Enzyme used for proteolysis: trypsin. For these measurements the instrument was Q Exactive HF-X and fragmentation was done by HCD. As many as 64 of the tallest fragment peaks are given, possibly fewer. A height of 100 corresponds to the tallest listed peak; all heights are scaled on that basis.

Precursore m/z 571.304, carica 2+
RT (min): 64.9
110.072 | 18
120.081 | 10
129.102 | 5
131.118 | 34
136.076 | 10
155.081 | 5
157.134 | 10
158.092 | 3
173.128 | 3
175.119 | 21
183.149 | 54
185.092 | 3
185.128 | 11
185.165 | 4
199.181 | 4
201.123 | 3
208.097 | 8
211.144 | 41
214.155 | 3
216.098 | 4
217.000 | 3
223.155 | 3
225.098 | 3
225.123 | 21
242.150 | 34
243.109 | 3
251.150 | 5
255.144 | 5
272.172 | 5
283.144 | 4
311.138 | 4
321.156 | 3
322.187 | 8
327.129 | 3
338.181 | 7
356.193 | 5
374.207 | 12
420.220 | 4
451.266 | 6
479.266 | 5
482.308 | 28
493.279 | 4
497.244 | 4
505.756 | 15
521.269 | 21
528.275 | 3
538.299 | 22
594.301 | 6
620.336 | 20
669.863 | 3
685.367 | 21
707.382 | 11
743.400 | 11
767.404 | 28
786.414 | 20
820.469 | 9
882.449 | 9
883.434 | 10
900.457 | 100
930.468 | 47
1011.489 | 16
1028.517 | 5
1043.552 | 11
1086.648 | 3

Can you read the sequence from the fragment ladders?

The 2+ precursor ion, m/z 571.304, has neutral mass 1140.593 Da.

y series | from C-terminus | start H2O + H+ (19.018):
y1 175.119: +156.101 = R
y2 338.181: +163.062 = Y
y3 451.266: +113.085 = L/I
y4 538.299: +87.033 = S
y5 685.367: +147.068 = F
y6 786.414: +101.047 = T
y7 900.457: +114.043 = N
y8 1028.517: +128.060 = Q
Difference between MH+ and the last y ion: 113.08 = L/I

The b ions, taken from the N-terminus, build up from a proton (1.007):
b2 242.150: +241.143 = a gap that could be L/I + Q
b3 356.193: +114.043 = N

The matching peptide is LQNTFSLYR; 1140.593 Da is its calculated mass. Telling L from I takes more than these masses.

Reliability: secure
Fragment assignments:
ion	m/z
y7	900.457
b2	242.150
y4	538.299
y4-NH3	521.269
b2-NH3	225.123
y1	175.119
y5	685.367
y6	786.414
y8-NH3	1011.489
y8-H2O 2+	505.756
y7-NH3	883.434
Y immonium	136.076
F immonium	120.081
y7-H2O	882.449
y2	338.181
y3	451.266
y8	1028.517
b3	356.193
NT internal	216.098
y2-NH3	321.156
SL-CO internal	173.128
QN internal	243.109
y1-NH3	158.092
SL internal	201.123
a2	214.155